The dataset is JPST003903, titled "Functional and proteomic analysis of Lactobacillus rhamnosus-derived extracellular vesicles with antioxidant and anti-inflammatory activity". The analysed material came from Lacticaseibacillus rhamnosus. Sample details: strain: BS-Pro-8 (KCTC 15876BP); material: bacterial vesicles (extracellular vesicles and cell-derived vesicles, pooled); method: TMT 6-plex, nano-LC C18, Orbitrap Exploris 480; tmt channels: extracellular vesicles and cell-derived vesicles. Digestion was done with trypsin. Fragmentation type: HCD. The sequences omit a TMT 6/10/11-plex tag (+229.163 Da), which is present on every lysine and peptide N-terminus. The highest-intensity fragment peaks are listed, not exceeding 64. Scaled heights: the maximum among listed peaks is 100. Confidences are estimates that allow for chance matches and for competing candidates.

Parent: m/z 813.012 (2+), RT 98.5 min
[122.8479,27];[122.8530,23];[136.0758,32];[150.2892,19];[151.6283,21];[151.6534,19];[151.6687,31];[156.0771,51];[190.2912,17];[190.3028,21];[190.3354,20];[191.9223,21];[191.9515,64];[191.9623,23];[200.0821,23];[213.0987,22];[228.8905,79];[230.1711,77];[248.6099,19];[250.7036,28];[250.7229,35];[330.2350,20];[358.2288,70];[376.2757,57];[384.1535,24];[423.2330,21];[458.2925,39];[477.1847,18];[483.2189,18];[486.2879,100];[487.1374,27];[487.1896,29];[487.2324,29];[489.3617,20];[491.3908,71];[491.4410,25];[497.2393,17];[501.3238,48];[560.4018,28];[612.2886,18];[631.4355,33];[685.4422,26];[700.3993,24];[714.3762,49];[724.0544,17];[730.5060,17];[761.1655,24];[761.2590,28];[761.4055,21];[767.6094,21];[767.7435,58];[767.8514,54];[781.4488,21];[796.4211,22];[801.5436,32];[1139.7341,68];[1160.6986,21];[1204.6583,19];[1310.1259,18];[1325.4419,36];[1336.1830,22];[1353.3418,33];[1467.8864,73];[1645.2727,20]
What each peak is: 230.1711 = whole tag | 330.2350 = a1 | 358.2288 = b1 | 376.2757 = y1 | 458.2925 = a2 | 486.2879 = b2 | 489.3617 = y2 | 560.4018 = y3 | 631.4355 = y4 | 730.5060 = y5 | 801.5436 = y6 | 1139.7341 = y9
Ranked matches:
1) QQPQIAVAALK - firm, 99%
Molecular formula: C68[13C]8H131N17[15N]2O19; Calculated monoisotopic mass: 1624.0078 Da; Share of listed intensity explained: 27%; Backbone bonds with an ion: 8 of 10; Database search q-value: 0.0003; Precursor neutral mass: 1624.009 Da